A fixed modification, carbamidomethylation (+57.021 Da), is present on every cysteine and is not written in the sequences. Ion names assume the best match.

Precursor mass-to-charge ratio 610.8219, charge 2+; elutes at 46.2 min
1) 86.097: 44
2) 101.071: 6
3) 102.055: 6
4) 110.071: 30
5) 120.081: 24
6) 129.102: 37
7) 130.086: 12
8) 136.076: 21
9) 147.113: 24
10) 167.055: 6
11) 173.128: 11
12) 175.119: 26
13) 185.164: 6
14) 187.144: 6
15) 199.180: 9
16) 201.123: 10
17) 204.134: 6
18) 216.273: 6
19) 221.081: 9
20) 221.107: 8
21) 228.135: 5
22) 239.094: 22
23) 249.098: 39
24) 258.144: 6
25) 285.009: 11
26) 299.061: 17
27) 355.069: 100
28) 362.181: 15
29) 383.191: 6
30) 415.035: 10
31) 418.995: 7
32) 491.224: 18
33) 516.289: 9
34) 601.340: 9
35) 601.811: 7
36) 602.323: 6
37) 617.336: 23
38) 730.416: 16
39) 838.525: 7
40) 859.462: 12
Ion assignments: 175.119 = y1, 516.289 = y5, 617.336 = y6, 730.416 = y7, 859.462 = y8, 249.098 = b2, 362.181 = b3, 491.224 = b4, 601.811 = parent-H2O++, 86.097 = imm(L/I), 101.071 = imm(Q), 102.055 = imm(E), 110.071 = imm(H)
Top candidate: (-17.03)-QHLEITGGQVR, probability 99%
Formula: C52H85N17O17
Backbone bonds with an ion: 6 of 10
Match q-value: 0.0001
Taxon: Mus musculus
Measured neutral mass: 1219.629 Da
Order taken from the database: Q1-H2, G7-V10

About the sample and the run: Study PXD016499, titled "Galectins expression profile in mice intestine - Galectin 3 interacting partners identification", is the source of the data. The sample was obtained from Mus musculus. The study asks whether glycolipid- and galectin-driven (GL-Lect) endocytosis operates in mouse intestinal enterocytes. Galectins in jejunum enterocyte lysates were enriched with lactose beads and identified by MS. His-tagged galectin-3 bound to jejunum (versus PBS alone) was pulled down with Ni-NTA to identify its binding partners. Conditions of this sample: strain: C57BL/6; material: jejunum enterocytes. The sample was digested using trypsin. The spectra were recorded with HCD fragmentation.